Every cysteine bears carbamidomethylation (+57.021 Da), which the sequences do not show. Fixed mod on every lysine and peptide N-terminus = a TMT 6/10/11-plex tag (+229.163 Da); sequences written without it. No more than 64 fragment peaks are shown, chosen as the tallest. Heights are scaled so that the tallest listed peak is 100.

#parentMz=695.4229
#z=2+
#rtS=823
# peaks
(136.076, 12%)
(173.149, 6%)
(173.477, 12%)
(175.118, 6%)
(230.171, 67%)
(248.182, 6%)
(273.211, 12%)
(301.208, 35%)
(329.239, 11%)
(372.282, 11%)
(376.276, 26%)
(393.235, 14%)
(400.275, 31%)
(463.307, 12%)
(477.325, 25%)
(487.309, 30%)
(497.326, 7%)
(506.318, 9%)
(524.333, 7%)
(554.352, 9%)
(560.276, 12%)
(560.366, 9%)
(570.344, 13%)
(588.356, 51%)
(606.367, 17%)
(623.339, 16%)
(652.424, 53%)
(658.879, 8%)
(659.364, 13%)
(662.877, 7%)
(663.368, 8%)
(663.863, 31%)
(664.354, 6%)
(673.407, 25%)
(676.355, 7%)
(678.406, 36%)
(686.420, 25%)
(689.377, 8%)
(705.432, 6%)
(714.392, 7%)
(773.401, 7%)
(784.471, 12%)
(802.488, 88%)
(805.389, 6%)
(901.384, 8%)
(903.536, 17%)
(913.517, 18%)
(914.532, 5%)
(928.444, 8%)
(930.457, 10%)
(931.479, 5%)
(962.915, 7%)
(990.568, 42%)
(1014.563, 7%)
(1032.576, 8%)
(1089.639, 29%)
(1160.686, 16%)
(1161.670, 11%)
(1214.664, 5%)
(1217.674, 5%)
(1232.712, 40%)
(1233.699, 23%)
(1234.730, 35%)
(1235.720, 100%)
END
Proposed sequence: AVSTPVETK
ID confidence: 99%
Close rivals: none close
Mods: only the fixed ones
Theoretical neutral mass: 1388.8281 Da
Matched intensity: 47%
Protein: Glucose-1-phosphate adenylyltransferase (STA6, Q9LLL6)
Position in protein: 48-56
Cleavage: one end was not made by the enzyme
Order not shown by the fragments: none
Peak annotations: 230.171 (intact tag), 273.211 (a_1), 301.208 (b_1), 372.282 (a_2), 376.276 (y_1), 393.235 (y_5-NH3++), 400.275 (b_2), 477.325 (y_2), 487.309 (b_3), 570.344 (b_4-H2O), 588.356 (b_4), 606.367 (y_3), 686.420 (parent-H2O++), 705.432 (y_4), 784.471 (b_6), 802.488 (y_5), 903.536 (y_6), 913.517 (b_7), 990.568 (y_7), 1014.563 (b_8), 1089.639 (y_8)

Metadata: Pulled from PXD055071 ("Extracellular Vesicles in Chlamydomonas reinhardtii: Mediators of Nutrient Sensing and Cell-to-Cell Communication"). The specimen is from Chlamydomonas reinhardtii. Experimental condition: material: extracellular vesicles from culture medium. Enzyme: trypsin. Spectra were recorded on Orbitrap Fusion using HCD fragmentation.